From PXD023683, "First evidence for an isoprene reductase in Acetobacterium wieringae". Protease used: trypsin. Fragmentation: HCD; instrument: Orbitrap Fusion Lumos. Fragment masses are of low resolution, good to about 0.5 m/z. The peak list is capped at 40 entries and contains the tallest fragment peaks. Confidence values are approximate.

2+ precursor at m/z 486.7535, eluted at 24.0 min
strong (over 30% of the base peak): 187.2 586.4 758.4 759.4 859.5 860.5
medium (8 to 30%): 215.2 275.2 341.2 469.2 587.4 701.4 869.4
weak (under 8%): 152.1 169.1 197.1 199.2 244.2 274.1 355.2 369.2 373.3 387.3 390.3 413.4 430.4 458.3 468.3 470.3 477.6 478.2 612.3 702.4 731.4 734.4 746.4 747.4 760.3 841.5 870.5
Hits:
* LTGDVPDGAK (prob. 99%)
Modified residues: none
Calculated mass: 971.4924 Da
Explained intensity: 81%
Bonds covered: 6 of 9
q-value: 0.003
Neutral mass: 971.492 Da
Residues whose order the peaks leave open: V5-P6, G8-K10
Fragment annotation:
187.2 a2
197.1 b2-H2O
215.2 b2
275.2 y3
369.2 b4-H2O
373.3 y4-NH3
387.3 b4
390.3 y4
430.4 y9++
458.3 a5
468.3 b5-H2O
469.2 y5-H2O or b5-NH3
586.4 y6
587.4 y6 13C
701.4 y7
702.4 y7 13C
758.4 y8
759.4 y8 13C
841.5 y9-H2O
859.5 y9
860.5 y9 13C